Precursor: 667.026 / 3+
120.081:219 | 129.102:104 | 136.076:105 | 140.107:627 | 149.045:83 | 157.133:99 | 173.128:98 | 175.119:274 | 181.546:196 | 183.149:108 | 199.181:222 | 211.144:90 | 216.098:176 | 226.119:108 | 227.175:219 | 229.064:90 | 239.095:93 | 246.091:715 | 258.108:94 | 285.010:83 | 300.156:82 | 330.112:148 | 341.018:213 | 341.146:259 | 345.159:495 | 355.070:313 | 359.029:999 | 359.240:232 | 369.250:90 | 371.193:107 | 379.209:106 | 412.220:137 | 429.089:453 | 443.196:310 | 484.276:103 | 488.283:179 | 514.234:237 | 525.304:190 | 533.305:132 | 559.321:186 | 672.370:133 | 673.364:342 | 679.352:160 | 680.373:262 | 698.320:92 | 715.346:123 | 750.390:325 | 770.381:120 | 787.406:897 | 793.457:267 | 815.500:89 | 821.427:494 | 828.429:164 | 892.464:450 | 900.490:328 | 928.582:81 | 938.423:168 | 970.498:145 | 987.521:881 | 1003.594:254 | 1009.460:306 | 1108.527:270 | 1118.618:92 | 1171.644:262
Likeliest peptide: MNVLADALK[+56.0262]SINNAEK[+56.0262]R, probability 90%
Molecular formula: C85H147N25O28S
Theoretical neutral mass: 1998.0568 Da
Cleavages seen: 12 of 16
Taxon: Homo sapiens
Measured neutral mass: 1998.056 Da
Residues whose order the peaks leave open: M1-N2, L4-A7
Peak labels: 175.119 -> y1; 229.064 -> b2-NH3; 246.091 -> b2; 258.108 -> internal ADA; 300.156 -> internal LAD; 345.159 -> b3; 359.240 -> y2; 369.250 -> internal ALK[+56.0262]; 371.193 -> internal LADA; 484.276 -> internal DALK[+56.0262]; 488.283 -> y3; 559.321 -> y4; 673.364 -> y5; 698.320 -> b7-NH3; 715.346 -> b7; 770.381 -> y6-NH3; 787.406 -> y6; 828.429 -> b8; 900.490 -> y7; 970.498 -> y8-NH3; 987.521 -> y8; 1171.644 -> y9

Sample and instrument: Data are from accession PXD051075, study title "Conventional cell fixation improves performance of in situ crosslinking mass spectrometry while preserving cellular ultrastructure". Species in the dataset: Escherichia coli and Homo sapiens. Sample details: strain: A549; material: cells; treatment: 4% formaldehyde fixation; dose: 1 mM labeling reagent; time: 30 min labeling; medium: Ham's F-12K with 10% FBS. Enzyme: trypsin. Spectra were recorded on Orbitrap Eclipse using HCD fragmentation.